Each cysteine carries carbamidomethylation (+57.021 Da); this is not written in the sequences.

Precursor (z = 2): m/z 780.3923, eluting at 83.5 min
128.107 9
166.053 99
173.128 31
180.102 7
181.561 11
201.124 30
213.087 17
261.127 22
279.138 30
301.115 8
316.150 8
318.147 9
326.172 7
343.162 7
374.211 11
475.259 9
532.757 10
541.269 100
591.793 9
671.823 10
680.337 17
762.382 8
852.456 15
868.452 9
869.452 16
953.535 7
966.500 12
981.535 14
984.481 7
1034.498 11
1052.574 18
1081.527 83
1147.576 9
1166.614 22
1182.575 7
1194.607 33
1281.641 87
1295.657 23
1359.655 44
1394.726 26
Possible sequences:
* VTPDLARDLANDIM(+15.99) (confidence 0.99)
Modified residues: oxidation on M14; Calculated monoisotopic mass: 1558.7661 Da; Cleavages seen: 9 of 13; From protein: AP-3 complex subunit delta-1 (AP3D1, O14617); Position in protein: 139-152; Species: Homo sapiens; Neutral mass: 1558.770 Da; Peptide ends: one end was not made by the enzyme
What each peak is:
166.053 → y1
279.138 → y2
1034.498 → y9
1147.576 → y10
1359.655 → y12
680.337 → y12++
201.124 → b2
868.452 → b8
981.535 → b9
1052.574 → b10
1166.614 → b11
1281.641 → b12
1394.726 → b13
261.127 → y2-H2O
1295.657 → y12-CH4SO
671.823 → y12-NH3++
173.128 → a2
953.535 → a9
213.087 → internal PD
301.115 → internal AND
326.172 → internal PDL
343.162 → internal NDI

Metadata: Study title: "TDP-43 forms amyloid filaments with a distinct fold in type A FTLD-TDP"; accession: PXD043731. The analysed material came from Homo sapiens. Proteins were cut into peptides with chymotrypsin. Precursors were fragmented using HCD; instrument: Orbitrap Eclipse.